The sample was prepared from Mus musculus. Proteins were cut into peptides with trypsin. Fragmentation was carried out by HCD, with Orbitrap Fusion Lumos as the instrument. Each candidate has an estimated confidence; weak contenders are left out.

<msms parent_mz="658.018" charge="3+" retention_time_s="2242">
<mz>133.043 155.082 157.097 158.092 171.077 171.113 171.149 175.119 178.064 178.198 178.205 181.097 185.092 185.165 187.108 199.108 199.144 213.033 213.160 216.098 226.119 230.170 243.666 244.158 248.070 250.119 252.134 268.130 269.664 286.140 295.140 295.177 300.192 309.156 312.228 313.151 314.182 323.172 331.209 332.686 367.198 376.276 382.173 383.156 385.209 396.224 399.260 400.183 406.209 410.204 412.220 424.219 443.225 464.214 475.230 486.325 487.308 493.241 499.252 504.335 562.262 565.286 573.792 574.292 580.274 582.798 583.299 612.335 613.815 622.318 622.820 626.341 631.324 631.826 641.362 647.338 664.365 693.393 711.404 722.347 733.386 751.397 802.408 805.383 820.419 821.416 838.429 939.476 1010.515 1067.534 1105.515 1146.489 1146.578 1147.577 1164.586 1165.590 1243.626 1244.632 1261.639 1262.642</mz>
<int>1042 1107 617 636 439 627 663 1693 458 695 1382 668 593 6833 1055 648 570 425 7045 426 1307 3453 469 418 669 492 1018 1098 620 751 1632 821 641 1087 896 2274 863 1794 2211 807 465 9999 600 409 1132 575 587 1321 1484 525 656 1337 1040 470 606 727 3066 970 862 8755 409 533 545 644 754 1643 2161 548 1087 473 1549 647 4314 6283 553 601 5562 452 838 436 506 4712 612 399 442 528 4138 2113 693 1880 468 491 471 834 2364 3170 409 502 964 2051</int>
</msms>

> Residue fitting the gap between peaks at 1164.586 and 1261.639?
It works out to 97.053, which fits proline (P) (residue mass 97.053).

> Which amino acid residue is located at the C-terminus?
The residue is lysine (K).

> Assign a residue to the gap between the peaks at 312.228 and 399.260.
A gap of 87.032 fits serine (S), residue mass 87.032.

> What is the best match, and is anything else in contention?
1) VLVSPTNPPGATSSC[+57.0215]QK[+229.1629] 0.99

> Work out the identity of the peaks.
* 133.04 = imm(C(cam))
* 155.08 = internal PG
* 157.10 = internal SP-CO
* 171.11 = internal PT-CO
* 181.10 = internal PT-H2O
* 185.09 = internal SP
* 185.17 = a2
* 187.11 = internal VS
* 199.11 = internal PT
* 213.16 = b2
* 216.10 = internal TN
* 226.12 = internal PGA
* 230.17 = tag ion
* 244.16 = y2-NH3^2+
* 248.07 = internal SC[+57.0215]
* 252.13 = internal PPG
* 268.13 = internal SPT-H2O
* 286.14 = internal SPT
* 295.14 = internal PTN-H2O
* 300.19 = internal LVS
* 309.16 = internal NPP
* 312.23 = b3
* 313.15 = internal PTN
* 323.17 = internal PPGA
* 332.69 = y3^2+
* 367.20 = y4-H2O^2+
* 376.28 = y1
* 385.21 = internal VSPT
* 399.26 = b4
* 400.18 = internal SPTN
* 410.20 = internal PTNP
* 424.22 = internal PPGAT
* 486.33 = y2-H2O
* 487.31 = y2-NH3
* 504.34 = y2
* 573.79 = y9-H2O^2+
* 574.29 = y9-H2O^2+ isotope
* 582.80 = y9^2+
* 583.30 = y9^2+ isotope
* 622.32 = y10-H2O^2+
* 631.32 = y10^2+
* 631.83 = y10^2+ isotope
* 647.34 = y3-NH3
* 664.37 = y3
* 693.39 = b7-H2O
* 711.40 = b7
* 733.39 = y4-H2O
* 751.40 = y4
* 820.42 = y5-H2O
* 838.43 = y5
* 939.48 = y6
* 1010.52 = y7
* 1067.53 = y8
* 1146.58 = y9-H2O
* 1164.59 = y9
* 1165.59 = y9 isotope
* 1243.63 = y10-H2O
* 1244.63 = y10-H2O isotope
* 1261.64 = y10

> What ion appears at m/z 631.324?
m/z 631.324, ion y10^2+, the last 10 residues (PPGATSSCQK), charge 2+.